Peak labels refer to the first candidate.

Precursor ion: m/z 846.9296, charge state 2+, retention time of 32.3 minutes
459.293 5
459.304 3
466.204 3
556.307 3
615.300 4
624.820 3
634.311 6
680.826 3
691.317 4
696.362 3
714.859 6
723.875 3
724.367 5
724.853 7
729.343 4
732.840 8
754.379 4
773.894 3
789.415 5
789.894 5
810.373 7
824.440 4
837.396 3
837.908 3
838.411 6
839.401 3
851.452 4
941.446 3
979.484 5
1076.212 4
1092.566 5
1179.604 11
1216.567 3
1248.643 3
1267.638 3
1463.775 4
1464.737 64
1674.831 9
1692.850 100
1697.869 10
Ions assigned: 459.293 = y4, 979.484 = y8, 1092.566 = y9, 1179.604 = y10, 1464.737 = y13, 789.415 = y14^2+, 556.307 = y5-NH3, 624.820 = y11-H2O^2+, 696.362 = b7-H2O, 838.411 = parent-NH3^2+, 1692.850 = parent, 615.300 = internal PTSSIE
Possible identities:
1. DLPTSSIENYNPSKK (prob. 0.90)
Mods: none | Elemental formula: C73H117N19O27 | Intensity explained: 63% | Backbone bonds with an ion: 6 of 14 | Neutral mass: 1691.845 Da

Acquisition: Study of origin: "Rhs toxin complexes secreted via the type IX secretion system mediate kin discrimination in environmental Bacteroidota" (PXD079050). Derived from Chryseobacterium nematophagum. Experimental condition: material: culture supernatant (secreted proteins); genotype: wild type; time: overnight culture; extract: TCA precipitation. Proteins were proteolysed with trypsin. The mass spectrometer was timsTOF HT.